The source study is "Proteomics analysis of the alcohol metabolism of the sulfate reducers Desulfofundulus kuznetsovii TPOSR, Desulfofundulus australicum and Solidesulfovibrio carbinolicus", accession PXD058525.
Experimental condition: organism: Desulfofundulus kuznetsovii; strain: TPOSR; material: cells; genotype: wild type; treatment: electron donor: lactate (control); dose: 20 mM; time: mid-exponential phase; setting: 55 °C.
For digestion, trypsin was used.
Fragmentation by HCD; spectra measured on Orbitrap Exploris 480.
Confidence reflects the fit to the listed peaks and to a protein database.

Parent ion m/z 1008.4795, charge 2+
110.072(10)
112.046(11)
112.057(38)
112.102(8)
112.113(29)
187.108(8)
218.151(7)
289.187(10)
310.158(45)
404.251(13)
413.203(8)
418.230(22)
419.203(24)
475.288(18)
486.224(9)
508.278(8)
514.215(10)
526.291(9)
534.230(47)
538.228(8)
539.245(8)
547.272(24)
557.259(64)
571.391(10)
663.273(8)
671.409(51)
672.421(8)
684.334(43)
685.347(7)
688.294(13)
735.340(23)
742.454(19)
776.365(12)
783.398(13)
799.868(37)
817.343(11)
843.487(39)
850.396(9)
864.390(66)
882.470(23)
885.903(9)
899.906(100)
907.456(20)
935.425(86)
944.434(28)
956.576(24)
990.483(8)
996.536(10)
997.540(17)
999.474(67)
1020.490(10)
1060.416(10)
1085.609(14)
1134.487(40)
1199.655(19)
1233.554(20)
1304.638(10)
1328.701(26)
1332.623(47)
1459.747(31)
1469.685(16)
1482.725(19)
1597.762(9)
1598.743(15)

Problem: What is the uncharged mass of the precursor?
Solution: First m/z − 1.00728, then × 2: 2014.944 Da.

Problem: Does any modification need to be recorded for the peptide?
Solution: No, there is none to report.

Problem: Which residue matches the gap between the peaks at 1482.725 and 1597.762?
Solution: Observed difference: 115.037. Matching residue: aspartate (D). Residue mass: 115.027.

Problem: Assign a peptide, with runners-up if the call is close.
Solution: RFDDELGWDVVHEEAAK, 99%

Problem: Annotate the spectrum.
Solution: 110.072 = imm H, 218.151 = y(2), 289.187 = y(3), 418.230 = y(4), 419.203 = b(3), 534.230 = b(4), 547.272 = y(5), 663.273 = b(5), 684.334 = y(6), 735.340 = b(12)²⁺, 776.365 = b(6), 783.398 = y(7), 799.868 = b(13)²⁺, 864.390 = b(14)²⁺, 882.470 = y(8), 899.906 = b(15)²⁺, 935.425 = b(16)²⁺, 999.474 = parent-H2O²⁺, 1134.487 = b(9), 1233.554 = b(10), 1332.623 = b(11), 1469.685 = b(12), 1482.725 = y(13), 1597.762 = y(14)